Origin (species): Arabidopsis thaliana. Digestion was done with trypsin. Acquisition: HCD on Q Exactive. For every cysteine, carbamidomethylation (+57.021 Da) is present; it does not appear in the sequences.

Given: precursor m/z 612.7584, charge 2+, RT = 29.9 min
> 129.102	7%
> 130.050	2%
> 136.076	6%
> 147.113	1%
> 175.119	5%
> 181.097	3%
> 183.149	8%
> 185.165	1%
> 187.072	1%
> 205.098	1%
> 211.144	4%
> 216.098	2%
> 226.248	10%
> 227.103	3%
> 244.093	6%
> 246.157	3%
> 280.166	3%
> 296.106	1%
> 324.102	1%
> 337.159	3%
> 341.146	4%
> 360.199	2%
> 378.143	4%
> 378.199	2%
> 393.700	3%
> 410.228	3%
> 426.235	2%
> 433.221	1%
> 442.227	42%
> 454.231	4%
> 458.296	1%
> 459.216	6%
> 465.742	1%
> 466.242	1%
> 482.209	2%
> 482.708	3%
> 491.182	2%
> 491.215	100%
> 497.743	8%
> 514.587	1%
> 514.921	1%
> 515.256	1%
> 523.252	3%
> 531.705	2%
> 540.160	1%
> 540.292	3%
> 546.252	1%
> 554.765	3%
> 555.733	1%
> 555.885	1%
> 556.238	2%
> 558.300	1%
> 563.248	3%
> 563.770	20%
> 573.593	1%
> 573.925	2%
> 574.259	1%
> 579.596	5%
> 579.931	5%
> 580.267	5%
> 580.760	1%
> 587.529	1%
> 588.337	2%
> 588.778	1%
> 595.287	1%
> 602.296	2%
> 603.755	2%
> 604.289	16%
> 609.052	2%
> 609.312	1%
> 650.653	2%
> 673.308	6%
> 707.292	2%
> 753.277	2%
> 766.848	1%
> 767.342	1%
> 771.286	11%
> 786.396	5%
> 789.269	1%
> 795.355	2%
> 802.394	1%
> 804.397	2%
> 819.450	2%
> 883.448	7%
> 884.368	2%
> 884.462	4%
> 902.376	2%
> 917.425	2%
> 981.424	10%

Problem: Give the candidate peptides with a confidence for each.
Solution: GGEPIS[+79.9663]PM[+15.9949]NAR
Match confidence: very strong
Close rivals: none in contention

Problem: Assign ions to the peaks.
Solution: 175.119 -> y1; 183.149 -> PI-CO internal; 187.072 -> GE internal; 211.144 -> PI internal; 216.098 -> a3; 227.103 -> EP internal; 244.093 -> b3; 246.157 -> y2; 337.159 -> y6-H3PO4++; 341.146 -> b4; 360.199 -> y3; 378.143 -> PIS[+79.9663] internal; 393.700 -> y7-H3PO4++; 426.235 -> a5; 442.227 -> y8-H3PO4++; 454.231 -> b5; 459.216 -> y8-CH4SO++; 482.209 -> y8-H2O++; 482.708 -> y8-H2O++ isotope; 491.215 -> y8++; 523.252 -> b6-H3PO4; 540.292 -> y5-CH4SO; 555.733 -> y9++; 563.770 -> precursor-H3PO4++; 580.760 -> precursor-CH4SO++; 603.755 -> precursor-H2O++; 604.289 -> y5; 673.308 -> y6-H3PO4; 707.292 -> y6-CH4SO; 753.277 -> y6-H2O; 767.342 -> b8-H3PO4; 771.286 -> y6; 786.396 -> y7-H3PO4; 883.448 -> y8-H3PO4; 884.368 -> y7; 917.425 -> y8-CH4SO; 981.424 -> y8